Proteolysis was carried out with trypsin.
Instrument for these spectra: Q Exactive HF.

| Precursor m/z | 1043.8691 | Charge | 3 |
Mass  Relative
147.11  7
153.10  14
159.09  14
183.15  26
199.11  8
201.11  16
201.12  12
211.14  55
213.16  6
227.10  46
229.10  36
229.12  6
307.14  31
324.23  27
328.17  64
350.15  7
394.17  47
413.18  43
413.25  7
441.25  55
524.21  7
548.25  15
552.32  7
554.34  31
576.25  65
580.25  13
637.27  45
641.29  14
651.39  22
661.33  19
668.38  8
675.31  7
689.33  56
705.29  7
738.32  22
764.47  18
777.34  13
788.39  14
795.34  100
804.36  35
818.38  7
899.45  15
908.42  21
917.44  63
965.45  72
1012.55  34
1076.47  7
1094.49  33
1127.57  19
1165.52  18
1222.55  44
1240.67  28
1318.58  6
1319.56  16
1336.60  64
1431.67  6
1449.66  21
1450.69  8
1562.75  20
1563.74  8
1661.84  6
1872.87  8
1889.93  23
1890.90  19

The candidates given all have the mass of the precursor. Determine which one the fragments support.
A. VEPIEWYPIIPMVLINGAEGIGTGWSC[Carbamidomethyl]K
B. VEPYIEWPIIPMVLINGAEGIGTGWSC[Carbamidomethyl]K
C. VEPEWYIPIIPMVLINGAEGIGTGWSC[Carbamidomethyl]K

Option C. Matched ions (b and y): 21 for A, 21 for B and 23 for C.

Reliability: firm
Fragment assignments:
ion	m/z
y1	147.11
y2	307.14
y3	394.17
y4	580.25
y5	637.27
y6	738.32
y7	795.34
y8	908.42
y9	965.45
y10	1094.49
y11	1165.52
y12	1222.55
y13	1336.60
y14	1449.66
y15	1562.75
y16	1661.84
y18	1889.93
b2	229.12
b5	641.29
b6	804.36
b7	917.44
b9	1127.57
b10	1240.67
y7-18	777.34
y10-18	1076.47
y13-18	1318.58
y13-17	1319.56
y14-18	1431.67
y18-17	1872.87
a2	201.12
IP-28 internal	183.15
EP-28 internal	199.11
PM-28 internal	201.11
IP internal	211.14
VL internal	213.16
EP internal	227.10
PM internal	229.10
IPI internal	324.23
PMV internal	328.17
WY internal	350.15
PEW internal	413.18
IPMV internal	441.25
PIIPM internal	552.32
PEWY internal	576.25
PIIPMV internal	651.39
PMVLIN internal	668.38
PEWYI internal	689.33
Imm-W	159.09